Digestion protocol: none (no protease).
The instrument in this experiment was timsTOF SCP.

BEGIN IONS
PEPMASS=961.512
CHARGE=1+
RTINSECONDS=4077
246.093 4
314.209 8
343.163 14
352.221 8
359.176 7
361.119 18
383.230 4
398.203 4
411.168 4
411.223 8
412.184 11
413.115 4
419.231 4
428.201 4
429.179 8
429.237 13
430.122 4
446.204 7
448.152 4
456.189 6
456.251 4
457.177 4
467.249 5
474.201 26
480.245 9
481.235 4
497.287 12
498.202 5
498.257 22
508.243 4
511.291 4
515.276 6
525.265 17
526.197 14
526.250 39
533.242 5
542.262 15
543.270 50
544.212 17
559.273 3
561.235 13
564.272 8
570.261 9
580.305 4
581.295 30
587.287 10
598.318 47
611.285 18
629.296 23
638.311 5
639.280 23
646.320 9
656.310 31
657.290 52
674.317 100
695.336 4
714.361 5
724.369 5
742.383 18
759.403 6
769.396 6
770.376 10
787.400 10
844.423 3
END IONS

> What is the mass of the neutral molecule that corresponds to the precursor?
Evaluating 1 × (m/z − 1.00728) gives 960.505 Da.

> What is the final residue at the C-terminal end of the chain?
V = valine.

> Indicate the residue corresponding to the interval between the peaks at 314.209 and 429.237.
The peaks are 115.028 apart, matching aspartate (D) with residue mass 115.027.

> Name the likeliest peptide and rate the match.
SLLDNMIGV
Estimated probability: 99%

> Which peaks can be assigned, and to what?
419.231 y4 | 314.209 b3 | 429.237 b4 | 543.270 b5 | 674.317 b6 | 787.400 b7 | 844.423 b8 | 411.223 b4-18 | 525.265 b5-18 | 526.250 b5-17 | 656.310 b6-18 | 657.290 b6-17 | 769.396 b7-18 | 770.376 b7-17 | 515.276 a5 | 646.320 a6 | 759.403 a7 | 246.093 internal-NM | 343.163 internal-LDN | 359.176 internal-NMI | 361.119 internal-DNM | 456.251 internal-LLDN | 474.201 internal-LDNM

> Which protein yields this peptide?
Unconventional myosin-Ib (MYO1B, O43795), residues 9 to 17.